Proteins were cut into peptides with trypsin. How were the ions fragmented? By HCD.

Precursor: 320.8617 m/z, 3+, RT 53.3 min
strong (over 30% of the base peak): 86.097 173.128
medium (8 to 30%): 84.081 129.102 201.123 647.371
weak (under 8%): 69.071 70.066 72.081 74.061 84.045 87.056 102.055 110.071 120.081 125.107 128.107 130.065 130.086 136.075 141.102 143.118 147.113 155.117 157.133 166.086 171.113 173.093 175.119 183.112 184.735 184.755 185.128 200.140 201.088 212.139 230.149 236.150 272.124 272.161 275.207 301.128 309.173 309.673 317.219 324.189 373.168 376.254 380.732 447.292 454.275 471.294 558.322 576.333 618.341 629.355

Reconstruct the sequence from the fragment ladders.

Precursor neutral mass is 959.563 Da (m/z 320.8617, charge state 3+).

y ladder, read from the C-terminal end, beginning with water plus a proton (19.018):
y1 147.113: +128.095 = K
y2 275.207: +128.094 = K
y3 376.254: +101.047 = T
y4 447.292: +71.038 = A
y5 576.333: +129.041 = E
y6 647.371: +71.038 = A
Interval from the last y ion to the full peptide (MH+): 313.20 = a stretch that the mass alone does not identify

Result: (313.20 Da)AEATKK, incomplete where a mass is shown.

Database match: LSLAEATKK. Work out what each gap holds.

Gap 313.20 -> LSL (313.200)
Calculated mass 959.565 Da; observed 959.563 Da.

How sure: firm
Annotated peaks: 147.113 -> y1, 74.061 -> y1++, 275.207 -> y2, 376.254 -> y3, 447.292 -> y4, 576.333 -> y5, 647.371 -> y6, 324.189 -> y6++, 380.732 -> y7++, 201.123 -> b2, 129.102 -> y1-H2O, 130.086 -> y1-NH3, 558.322 -> y5-H2O, 629.355 -> y6-H2O, 183.112 -> b2-H2O, 173.128 -> a2, 157.133 -> int LA-CO, 173.093 -> int AT, 185.128 -> int LA, 201.088 -> int AE, 212.139 -> int TK-H2O, 230.149 -> int TK, 272.124 -> int AEA, 272.161 -> int SLA, 373.168 -> int AEAT, 84.045 -> E-H2O immonium, 84.081 -> K-NH3 immonium, 86.097 -> L/I immonium, 102.055 -> E immonium